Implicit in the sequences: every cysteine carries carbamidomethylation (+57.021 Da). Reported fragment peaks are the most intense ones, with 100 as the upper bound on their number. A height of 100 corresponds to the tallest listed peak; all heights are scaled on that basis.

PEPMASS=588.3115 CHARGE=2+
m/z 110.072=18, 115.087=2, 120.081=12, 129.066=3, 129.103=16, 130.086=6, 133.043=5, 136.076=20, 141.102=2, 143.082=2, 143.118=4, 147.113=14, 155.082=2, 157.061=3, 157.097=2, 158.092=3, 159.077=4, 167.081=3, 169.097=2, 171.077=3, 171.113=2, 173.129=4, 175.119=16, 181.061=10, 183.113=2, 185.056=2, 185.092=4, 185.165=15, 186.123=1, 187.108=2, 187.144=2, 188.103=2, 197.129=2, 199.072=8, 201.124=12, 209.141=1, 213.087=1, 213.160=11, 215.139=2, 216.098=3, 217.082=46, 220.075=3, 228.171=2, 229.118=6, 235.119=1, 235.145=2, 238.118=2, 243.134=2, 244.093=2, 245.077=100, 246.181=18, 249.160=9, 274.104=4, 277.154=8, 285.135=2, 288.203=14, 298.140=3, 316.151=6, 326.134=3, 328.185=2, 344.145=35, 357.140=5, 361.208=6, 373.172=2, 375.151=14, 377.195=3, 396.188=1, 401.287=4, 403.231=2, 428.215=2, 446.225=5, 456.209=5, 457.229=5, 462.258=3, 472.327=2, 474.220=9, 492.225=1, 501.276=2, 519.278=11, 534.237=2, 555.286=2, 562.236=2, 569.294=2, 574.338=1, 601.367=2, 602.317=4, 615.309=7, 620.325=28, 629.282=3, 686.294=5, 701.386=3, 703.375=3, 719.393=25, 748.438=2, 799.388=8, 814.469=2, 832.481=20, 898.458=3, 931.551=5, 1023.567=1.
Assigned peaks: 245.08 is b2; 217.08 is a2; 344.15 is b3; 620.33 is y6; 719.39 is y7; 832.48 is y8; 246.18 is y2; 129.10 is y1-H2O; 185.17 is int VL-CO; 375.15 is int TGTD; 147.11 is y1; 201.12 is int VT; 519.28 is y5; 213.16 is int VL; 130.09 is y1-NH3; 361.21 is y3; 316.15 is a3; 229.12 is int EV; 457.23 is b4; 931.55 is y9; 159.08 is int TG; 173.13 is int VT-CO; 274.10 is int GTD; 602.32 is y6-H2O; 326.13 is b3-H2O; 701.39 is y7-H2O; 462.26 is y4; 373.17 is int GTDV; 228.17 is y2-H2O; 183.11 is int VT-H2O; 814.47 is y8-H2O
ID: DEVLVTGTDVK [firm]
Modified residues: none | Calculated mass: 1174.6081 Da | Error: +0.3 ppm | Intensity explained: 61% | Bond coverage: 9 of 10 | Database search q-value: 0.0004 | Measured neutral mass: 1174.608 Da

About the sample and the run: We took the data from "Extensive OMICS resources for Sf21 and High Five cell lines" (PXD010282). The study's record names Spodoptera frugiperda and Trichoplusia ni. Experimental condition: strain: Sf21; material: cells; extract: tryptic peptides, high pH reversed-phase prefractionated; method: MaxQuant Andromeda peak list, HCD FTMS. Proteolysis was carried out with trypsin. Charge deconvolution was applied to those fragments whose charge was readable.